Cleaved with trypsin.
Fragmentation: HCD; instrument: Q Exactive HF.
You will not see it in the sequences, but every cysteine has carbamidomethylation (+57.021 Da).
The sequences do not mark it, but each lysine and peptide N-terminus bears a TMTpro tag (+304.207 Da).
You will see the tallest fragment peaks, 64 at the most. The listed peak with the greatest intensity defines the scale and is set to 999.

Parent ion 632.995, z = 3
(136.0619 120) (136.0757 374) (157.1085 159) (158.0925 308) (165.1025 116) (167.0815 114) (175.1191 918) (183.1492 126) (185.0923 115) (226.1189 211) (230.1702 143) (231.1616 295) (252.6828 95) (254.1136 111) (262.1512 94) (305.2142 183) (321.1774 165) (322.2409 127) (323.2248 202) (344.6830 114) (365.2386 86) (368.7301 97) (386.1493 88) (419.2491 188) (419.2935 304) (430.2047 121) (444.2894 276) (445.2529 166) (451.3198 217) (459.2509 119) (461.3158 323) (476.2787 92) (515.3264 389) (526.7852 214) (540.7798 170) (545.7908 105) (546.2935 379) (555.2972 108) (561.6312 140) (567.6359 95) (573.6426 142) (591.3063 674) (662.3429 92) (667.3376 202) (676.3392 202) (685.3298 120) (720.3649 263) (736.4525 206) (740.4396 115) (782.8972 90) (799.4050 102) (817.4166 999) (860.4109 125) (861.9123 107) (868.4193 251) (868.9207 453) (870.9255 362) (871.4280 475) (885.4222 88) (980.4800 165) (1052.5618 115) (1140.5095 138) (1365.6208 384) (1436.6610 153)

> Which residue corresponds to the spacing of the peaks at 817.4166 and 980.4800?
The match is tyrosine (Y): gap 163.0634, residue mass 163.0633.

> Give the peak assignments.
m/z 175.1191: y1
m/z 720.3649: y7
m/z 817.4166: y8
m/z 980.4800: y9
m/z 1140.5095: y10
m/z 1365.6208: y12
m/z 1436.6610: y13
m/z 461.3158: b1
m/z 231.1616: b1++
m/z 459.2509: b5++
m/z 540.7798: b6++
m/z 676.3392: b9++
m/z 782.8972: b11++
m/z 157.1085: y1-H2O
m/z 158.0925: y1-NH3
m/z 430.2047: y4-NH3
m/z 799.4050: y8-H2O
m/z 515.3264: b2-NH3
m/z 740.4396: b4-NH3
m/z 667.3376: b9-H2O++
m/z 167.0815: int. PS-H2O
m/z 185.0923: int. PS
m/z 226.1189: int. PQ
m/z 386.1493: int. PQC
m/z 136.0757: imm. Y
m/z 305.2142: tag ion

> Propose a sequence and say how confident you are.
RAPQCYPSSVNSAR
Match probability: 99%

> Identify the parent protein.
CCR4-NOT transcription complex subunit 10 (Cnot10, Q8BH15), residues 629 to 642.

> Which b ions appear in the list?
b1, b5, b6, b9 and b11.

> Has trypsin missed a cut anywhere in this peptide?
Missed cleavage count: 1; located after R1.

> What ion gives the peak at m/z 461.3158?
m/z 461.3158 is b1: the first residue (R), charge 1+.